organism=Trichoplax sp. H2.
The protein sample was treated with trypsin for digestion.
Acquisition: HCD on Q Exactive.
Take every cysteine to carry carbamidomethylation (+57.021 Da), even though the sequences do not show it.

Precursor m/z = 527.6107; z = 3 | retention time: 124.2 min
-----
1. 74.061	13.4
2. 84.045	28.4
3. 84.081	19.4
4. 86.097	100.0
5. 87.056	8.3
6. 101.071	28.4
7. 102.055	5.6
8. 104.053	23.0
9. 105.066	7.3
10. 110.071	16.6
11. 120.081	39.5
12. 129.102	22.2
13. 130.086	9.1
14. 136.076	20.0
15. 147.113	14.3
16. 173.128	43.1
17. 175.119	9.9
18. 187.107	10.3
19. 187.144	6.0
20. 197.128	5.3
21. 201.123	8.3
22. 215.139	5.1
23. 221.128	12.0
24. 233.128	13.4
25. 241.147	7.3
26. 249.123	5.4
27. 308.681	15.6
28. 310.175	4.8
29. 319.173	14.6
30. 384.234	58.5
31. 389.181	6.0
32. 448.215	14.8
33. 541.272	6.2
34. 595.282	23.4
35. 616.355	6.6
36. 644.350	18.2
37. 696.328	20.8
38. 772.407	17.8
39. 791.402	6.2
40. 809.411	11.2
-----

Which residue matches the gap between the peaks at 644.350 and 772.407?
A difference of 128.057 is observed; it matches glutamine (Q), residue mass 128.059.

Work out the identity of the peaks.
86.10 is immonium L/I | 384.23 is b3+ | 120.08 is b2-NH3++ | 101.07 is immonium Q | 84.05 is immonium E-H2O | 595.28 is y5+ | 696.33 is y6+ | 136.08 is immonium Y | 644.35 is b5+ | 772.41 is b6+ | 448.22 is y4+ | 319.17 is y3+ | 74.06 is immonium T | 221.13 is int(TF-CO) | 809.41 is y7+ | 175.12 is y1+ | 241.15 is b4++ | 616.36 is a5+ | 791.40 is y7-H2O+ | 187.14 is int(LT-CO) | 389.18 is int(QPY) | 102.06 is immonium E | 249.12 is int(TF) | 197.13 is int(LT-H2O) | 215.14 is int(LT)

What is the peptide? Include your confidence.
RVQPYQLTFEGSR (99%)